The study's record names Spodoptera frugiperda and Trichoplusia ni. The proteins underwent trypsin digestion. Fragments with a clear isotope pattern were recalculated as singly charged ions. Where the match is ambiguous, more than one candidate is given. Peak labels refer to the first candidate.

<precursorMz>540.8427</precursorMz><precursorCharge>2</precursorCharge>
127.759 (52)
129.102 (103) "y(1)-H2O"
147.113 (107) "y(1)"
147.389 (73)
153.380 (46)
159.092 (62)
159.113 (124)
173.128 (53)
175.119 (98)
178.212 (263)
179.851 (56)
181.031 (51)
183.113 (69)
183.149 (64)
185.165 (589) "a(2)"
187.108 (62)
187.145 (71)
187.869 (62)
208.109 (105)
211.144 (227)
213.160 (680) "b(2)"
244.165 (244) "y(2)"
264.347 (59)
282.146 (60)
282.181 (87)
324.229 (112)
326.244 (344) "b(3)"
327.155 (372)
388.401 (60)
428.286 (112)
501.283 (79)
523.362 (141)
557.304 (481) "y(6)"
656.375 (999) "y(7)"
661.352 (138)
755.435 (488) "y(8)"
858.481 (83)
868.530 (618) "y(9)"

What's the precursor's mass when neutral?
Applying (m/z − 1.00728) × 2 yields 1079.671 Da.

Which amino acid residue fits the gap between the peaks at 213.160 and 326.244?
The gap equals 113.084 and corresponds to leucine or isoleucine (L/I), which has a residue mass of 113.084.

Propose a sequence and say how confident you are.
VLLVVGGQAPK (0.99)

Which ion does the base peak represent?
The annotation at m/z 656.375 is y(7), which stands for the last 7 residues (VGGQAPK), charge 1+.